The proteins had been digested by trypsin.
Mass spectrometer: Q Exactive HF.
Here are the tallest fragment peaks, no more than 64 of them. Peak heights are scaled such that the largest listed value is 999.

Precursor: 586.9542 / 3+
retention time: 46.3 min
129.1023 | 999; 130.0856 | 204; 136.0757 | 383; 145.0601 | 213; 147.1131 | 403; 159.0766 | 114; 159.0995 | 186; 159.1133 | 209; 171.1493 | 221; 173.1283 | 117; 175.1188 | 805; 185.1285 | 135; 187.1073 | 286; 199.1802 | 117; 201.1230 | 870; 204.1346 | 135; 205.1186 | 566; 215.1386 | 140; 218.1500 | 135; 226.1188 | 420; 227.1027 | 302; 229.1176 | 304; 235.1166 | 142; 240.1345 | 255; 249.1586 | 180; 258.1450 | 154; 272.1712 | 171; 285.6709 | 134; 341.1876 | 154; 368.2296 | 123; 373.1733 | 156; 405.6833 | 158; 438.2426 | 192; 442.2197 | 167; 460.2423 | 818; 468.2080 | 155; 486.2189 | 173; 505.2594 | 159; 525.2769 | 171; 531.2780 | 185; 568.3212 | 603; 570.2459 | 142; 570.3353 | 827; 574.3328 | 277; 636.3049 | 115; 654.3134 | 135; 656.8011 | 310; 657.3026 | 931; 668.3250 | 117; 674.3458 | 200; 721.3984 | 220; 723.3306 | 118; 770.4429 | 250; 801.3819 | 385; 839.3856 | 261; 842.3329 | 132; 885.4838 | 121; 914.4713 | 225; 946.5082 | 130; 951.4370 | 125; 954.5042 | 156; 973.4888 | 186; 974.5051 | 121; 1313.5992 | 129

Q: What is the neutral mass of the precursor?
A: With 1.00728 as the proton mass, (m/z − 1.00728) × 3 = 1757.841 Da.

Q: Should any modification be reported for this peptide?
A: Yes; deamidation on Q10.

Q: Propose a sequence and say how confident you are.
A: DKPDNFQLFQ[+0.9840]SPHGK
How sure: 99%
Competing matches: -

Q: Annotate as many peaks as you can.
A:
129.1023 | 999 y1-H2O; 130.0856 | 204 y1-NH3; 136.0757 | 383 unassigned; 145.0601 | 213 unassigned; 147.1131 | 403 y1; 159.0766 | 114 unassigned; 159.0995 | 186 unassigned; 159.1133 | 209 unassigned; 171.1493 | 221 unassigned; 173.1283 | 117 unassigned; 175.1188 | 805 unassigned; 185.1285 | 135 unassigned; 187.1073 | 286 y2-NH3; 199.1802 | 117 unassigned; 201.1230 | 870 unassigned; 204.1346 | 135 y2; 205.1186 | 566 unassigned; 215.1386 | 140 unassigned; 218.1500 | 135 unassigned; 226.1188 | 420 b2-H2O; 227.1027 | 302 b2-NH3; 229.1176 | 304 unassigned; 235.1166 | 142 unassigned; 240.1345 | 255 unassigned; 249.1586 | 180 unassigned; 258.1450 | 154 unassigned; 272.1712 | 171 unassigned; 285.6709 | 134 unassigned; 341.1876 | 154 b3; 368.2296 | 123 unassigned; 373.1733 | 156 unassigned; 405.6833 | 158 unassigned; 438.2426 | 192 y4; 442.2197 | 167 unassigned; 460.2423 | 818 unassigned; 468.2080 | 155 unassigned; 486.2189 | 173 unassigned; 505.2594 | 159 unassigned; 525.2769 | 171 y5; 531.2780 | 185 unassigned; 568.3212 | 603 unassigned; 570.2459 | 142 b5; 570.3353 | 827 unassigned; 574.3328 | 277 unassigned; 636.3049 | 115 y6-H2O; 654.3134 | 135 y6; 656.8011 | 310 unassigned; 657.3026 | 931 unassigned; 668.3250 | 117 unassigned; 674.3458 | 200 unassigned; 721.3984 | 220 unassigned; 723.3306 | 118 unassigned; 770.4429 | 250 unassigned; 801.3819 | 385 y7; 839.3856 | 261 unassigned; 842.3329 | 132 unassigned; 885.4838 | 121 unassigned; 914.4713 | 225 y8; 946.5082 | 130 unassigned; 951.4370 | 125 unassigned; 954.5042 | 156 unassigned; 973.4888 | 186 unassigned; 974.5051 | 121 unassigned; 1313.5992 | 129 unassigned

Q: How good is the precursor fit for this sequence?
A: The calculated m/z is 586.9530, so the error is +2.0 ppm.